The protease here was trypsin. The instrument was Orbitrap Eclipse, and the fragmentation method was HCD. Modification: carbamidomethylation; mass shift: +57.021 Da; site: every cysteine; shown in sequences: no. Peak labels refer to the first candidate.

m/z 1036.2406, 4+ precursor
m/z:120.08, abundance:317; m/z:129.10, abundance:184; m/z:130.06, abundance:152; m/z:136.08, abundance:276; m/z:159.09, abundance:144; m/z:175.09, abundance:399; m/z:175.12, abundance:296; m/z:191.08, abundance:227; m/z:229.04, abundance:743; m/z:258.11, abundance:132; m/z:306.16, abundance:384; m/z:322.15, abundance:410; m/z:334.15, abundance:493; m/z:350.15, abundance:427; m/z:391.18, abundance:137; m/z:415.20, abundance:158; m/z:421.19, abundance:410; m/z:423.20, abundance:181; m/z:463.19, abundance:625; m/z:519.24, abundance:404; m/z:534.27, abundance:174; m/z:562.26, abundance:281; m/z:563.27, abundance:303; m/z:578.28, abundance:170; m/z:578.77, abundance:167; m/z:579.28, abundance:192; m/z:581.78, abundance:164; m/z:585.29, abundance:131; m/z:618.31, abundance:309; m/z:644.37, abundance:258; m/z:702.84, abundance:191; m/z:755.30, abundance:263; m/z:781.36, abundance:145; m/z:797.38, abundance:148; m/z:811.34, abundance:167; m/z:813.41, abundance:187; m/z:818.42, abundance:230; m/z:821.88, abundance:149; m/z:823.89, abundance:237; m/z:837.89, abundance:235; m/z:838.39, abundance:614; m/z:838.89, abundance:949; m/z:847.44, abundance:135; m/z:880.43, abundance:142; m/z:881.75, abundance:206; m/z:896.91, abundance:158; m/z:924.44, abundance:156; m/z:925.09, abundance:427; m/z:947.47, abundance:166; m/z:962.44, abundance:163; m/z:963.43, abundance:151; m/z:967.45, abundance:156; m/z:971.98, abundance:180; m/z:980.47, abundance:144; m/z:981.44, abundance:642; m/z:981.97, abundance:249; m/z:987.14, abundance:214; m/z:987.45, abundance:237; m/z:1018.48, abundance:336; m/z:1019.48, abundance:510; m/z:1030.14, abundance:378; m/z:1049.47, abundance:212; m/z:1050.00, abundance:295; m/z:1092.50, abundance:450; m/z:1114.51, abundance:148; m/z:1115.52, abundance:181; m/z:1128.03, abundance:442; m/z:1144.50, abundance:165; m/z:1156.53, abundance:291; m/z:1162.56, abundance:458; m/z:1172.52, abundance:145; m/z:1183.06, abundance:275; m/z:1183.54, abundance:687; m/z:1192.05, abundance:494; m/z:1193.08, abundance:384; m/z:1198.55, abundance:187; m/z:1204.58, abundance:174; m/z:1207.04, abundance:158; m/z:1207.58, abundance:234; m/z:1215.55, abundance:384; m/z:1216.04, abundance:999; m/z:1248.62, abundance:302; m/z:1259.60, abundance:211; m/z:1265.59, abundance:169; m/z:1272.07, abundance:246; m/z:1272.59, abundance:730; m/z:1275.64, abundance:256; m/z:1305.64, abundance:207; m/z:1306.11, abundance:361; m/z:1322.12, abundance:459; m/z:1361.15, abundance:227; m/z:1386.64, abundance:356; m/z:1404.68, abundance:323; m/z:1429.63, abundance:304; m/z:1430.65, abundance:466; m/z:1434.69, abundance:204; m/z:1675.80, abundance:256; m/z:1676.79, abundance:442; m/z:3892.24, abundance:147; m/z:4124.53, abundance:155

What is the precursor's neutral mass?
4140.933 Da = 4 × (m/z − 1.00728).

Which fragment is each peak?
391.18: y3
519.24: y4
618.31: y5
818.42: y7
947.47: y8
1204.58: y10
781.36: y13++
1092.50: y18++
1128.03: y19++
1192.05: y20++
350.15: b2
421.19: b3
534.27: b4
847.44: b7
1162.56: b10
581.78: b10++
1275.64: b11
1404.68: b12
702.84: b12++
823.89: b14++
880.43: b15++
129.10: y1-H2O
962.44: y16-H2O++
1183.06: y20-H2O++
1183.54: y20-NH3++
1361.15: y23-NH3++
322.15: a2
136.08: Y immonium
159.09: W immonium

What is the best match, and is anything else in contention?
  YWALGQKDEALEQNIQALEENHQTQEQESLVQEDK	99%
Probably mixed in: FWEVISDEHGIDPTGTYHGDSDLQLDR (3+, m/z 1034.81): y1 175.12, b2 334.15, b3 463.19, b4 562.26, y5 644.37, y9 1018.48